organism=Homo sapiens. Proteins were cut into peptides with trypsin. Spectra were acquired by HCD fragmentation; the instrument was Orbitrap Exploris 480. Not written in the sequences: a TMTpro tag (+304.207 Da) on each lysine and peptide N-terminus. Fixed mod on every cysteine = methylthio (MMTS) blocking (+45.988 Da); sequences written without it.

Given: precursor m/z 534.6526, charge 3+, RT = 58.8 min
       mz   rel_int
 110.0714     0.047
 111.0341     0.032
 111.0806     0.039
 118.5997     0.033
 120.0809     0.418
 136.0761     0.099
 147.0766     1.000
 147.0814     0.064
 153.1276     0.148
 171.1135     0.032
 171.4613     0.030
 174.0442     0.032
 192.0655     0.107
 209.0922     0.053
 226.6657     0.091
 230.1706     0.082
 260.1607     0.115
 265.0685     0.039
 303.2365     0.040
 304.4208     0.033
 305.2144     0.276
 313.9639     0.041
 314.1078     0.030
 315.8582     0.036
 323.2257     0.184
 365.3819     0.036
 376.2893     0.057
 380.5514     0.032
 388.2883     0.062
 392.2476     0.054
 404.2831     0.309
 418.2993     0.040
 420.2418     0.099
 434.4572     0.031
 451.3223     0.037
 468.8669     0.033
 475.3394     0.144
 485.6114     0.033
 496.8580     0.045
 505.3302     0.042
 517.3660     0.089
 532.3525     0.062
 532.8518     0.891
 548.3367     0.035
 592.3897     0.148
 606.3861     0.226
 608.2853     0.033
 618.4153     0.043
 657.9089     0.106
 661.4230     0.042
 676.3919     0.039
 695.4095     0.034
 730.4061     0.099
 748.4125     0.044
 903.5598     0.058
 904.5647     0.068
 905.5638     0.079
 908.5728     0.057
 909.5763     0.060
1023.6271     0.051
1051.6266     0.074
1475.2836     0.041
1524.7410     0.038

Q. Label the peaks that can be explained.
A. 120.0809 F immonium; 147.0766 y1; 260.1607 y2; 305.2144 whole tag; 376.2893 a1; 404.2831 b1; 475.3394 b3(2+); 517.3660 b2; 532.8518 b4(2+); 548.3367 int(KD); 606.3861 b5(2+); 661.4230 int(IKD); 695.4095 int(KDF)

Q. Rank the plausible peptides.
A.
1) VIKDFMIQ, confident

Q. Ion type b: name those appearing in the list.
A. b1, b2, b3, b4 and b5.